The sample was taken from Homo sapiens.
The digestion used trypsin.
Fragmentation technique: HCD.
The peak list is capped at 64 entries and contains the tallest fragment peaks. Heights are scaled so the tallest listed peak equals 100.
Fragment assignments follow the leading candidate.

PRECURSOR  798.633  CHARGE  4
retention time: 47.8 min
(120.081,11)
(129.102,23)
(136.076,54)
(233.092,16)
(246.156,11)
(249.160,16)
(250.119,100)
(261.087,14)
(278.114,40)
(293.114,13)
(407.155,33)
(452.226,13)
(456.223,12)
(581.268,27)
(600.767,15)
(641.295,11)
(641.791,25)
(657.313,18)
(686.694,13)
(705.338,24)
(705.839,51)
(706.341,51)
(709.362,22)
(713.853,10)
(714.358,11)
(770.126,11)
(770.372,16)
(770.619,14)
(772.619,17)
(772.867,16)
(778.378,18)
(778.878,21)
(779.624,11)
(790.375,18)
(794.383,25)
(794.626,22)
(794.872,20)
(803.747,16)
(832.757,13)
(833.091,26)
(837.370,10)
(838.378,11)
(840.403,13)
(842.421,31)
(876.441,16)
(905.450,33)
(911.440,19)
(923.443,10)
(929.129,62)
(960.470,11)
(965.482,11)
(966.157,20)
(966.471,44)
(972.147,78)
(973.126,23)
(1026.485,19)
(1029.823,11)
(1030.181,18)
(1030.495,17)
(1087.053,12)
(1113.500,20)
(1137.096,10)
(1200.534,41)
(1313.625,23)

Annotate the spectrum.
452.226 y3 +YNR | 581.268 y4 +E | 709.362 y5 +K | 840.403 y6 +M | 911.440 y7 +A | 456.223 y7^2 | 1113.500 y9 +SD | 1200.534 y10 +S | 600.767 y10^2 | 1313.625 y11 +L | 657.313 y11^2 | 713.853 y12^2 +L | 778.378 y13^2 +E | 842.421 y14^2 +K | 965.482 y16^2 +FV | 686.694 y17^3 +K | 1087.053 y18^2 +D | 803.747 y20^3 +HV | 832.757 y21^3 +S | 876.441 y22^3 +M | 905.450 y23^3 +S | 929.129 y24^3 +A | 972.147 y25^3 +E | 770.126 y26^4 +Y | 278.114 b2 +NY | 407.155 b3 +E | 705.338 y12-17^2 | 261.087 b2-17 | 250.119 a2 | 794.383 precursor-17^4 | 293.114 internal YE | 120.081 imm(F) | 136.076 imm(Y) | 714.358 y12^2+i | 770.372 y26^4+i | 770.619 y26^4+2i | 778.878 y13^2+i | 833.091 y21^3+i

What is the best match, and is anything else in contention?
  NYEASMSHVDKFVKELLSSDAMKEYNR	0.99